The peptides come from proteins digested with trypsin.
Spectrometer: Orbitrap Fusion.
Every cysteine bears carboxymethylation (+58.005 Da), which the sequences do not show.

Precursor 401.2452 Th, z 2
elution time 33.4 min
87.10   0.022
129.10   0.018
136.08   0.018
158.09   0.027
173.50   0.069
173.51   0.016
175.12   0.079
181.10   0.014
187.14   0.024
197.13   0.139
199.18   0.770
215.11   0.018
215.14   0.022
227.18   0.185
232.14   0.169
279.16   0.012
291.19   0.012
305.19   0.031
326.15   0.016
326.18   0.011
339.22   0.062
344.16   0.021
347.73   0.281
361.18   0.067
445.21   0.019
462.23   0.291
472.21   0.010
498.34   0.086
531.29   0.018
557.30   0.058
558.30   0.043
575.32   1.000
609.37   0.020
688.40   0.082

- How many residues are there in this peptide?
  The peptide is 7 residues long.

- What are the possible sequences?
  LILTEGR (prob. 0.98)

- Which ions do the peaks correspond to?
  575.32 y5, 199.18 a2, 462.23 y4, 227.18 b2, 232.14 y2, 197.13 int(LT-H2O), 688.40 y6, 175.12 y1, 361.18 y3, 557.30 y5-H2O, 158.09 y1-NH3, 187.14 int(LT-CO), 215.14 int(LT), 344.16 y3-NH3, 445.21 y4-NH3, 215.11 y2-NH3, 279.16 y5-H2O++

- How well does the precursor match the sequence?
  m/z (calc) = 401.2451; error = +0.3 ppm.

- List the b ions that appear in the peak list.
  b2.

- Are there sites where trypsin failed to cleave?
  None were missed.

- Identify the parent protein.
  Titin (A0A480SN35), residues 3611 to 3617 (not unique: other genes encoding it, 8).